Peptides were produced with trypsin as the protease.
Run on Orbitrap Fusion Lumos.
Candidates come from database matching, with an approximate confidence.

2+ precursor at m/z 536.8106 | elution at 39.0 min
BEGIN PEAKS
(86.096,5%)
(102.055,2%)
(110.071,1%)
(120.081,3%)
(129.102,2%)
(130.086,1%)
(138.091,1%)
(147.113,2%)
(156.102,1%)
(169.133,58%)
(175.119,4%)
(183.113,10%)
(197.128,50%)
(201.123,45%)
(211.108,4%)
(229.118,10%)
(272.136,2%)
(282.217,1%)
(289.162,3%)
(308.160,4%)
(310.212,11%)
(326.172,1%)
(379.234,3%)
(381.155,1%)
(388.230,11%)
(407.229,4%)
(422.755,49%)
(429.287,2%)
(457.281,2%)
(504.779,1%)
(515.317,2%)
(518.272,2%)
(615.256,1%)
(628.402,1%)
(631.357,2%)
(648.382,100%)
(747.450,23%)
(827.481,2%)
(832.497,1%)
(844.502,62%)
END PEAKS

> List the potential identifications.
EVPVIFVNR
Posterior probability: 99%

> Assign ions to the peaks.
175.119 y1 | 289.162 y2 | 388.230 y3 | 648.382 y5 | 747.450 y6 | 844.502 y7 | 422.755 y7²⁺ | 229.118 b2 | 326.172 b3 | 272.136 y2-NH3 | 518.272 y4-NH3 | 631.357 y5-NH3 | 827.481 y7-NH3 | 211.108 b2-H2O | 308.160 b3-H2O | 407.229 b4-H2O | 102.055 a1 | 201.123 a2 | 169.133 internal VP-CO | 197.128 internal VP | 310.212 internal PVI | 457.281 internal PVIF | 86.096 L/I immonium | 120.081 F immonium

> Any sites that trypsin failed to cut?
There are none.

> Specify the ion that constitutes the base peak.
It is y5 at m/z 648.382: the last 5 residues (IFVNR), charge 1+.

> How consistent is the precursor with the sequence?
Error in ppm: -1.0 (calculated m/z 536.8111).

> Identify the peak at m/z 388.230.
At m/z 388.230 the ion is y3, which denotes the last 3 residues (VNR), charge 1+.